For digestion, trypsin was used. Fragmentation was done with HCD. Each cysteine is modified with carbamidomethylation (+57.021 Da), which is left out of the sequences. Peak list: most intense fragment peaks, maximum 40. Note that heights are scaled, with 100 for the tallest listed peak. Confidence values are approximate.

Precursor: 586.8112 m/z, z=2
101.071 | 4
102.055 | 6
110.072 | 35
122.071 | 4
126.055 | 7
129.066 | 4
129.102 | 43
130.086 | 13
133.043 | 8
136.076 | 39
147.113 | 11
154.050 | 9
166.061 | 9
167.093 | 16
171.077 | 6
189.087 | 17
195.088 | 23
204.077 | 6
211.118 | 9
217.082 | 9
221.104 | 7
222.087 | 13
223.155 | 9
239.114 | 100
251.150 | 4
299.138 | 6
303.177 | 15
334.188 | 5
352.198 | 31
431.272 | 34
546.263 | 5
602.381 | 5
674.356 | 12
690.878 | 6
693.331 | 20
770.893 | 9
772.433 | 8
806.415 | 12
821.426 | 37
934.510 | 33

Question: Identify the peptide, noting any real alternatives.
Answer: THIFGADGARK
Estimated probability: 99%
Runners-up: nothing close

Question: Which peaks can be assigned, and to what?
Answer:
* 147.113 = y(1)+
* 431.272 = y(4)+
* 674.356 = y(7)+
* 821.426 = y(8)+
* 934.510 = y(9)+
* 239.114 = b(2)+
* 352.198 = b(3)+
* 129.102 = y(1)-H2O+
* 130.086 = y(1)-NH3+
* 221.104 = b(2)-H2O+
* 334.188 = b(3)-H2O+
* 211.118 = a(2)+
* 101.071 = GA-CO internal
* 129.066 = GA internal
* 223.155 = HI-CO internal
* 251.150 = HI internal
* 110.072 = imm. H

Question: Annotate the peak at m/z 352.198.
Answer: At m/z 352.198 the ion is b(3)+, which denotes the first 3 residues (THI), charge 1+.

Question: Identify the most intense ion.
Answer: That's b(2)+ at m/z 239.114, in other words the first 2 residues (TH), charge 1+.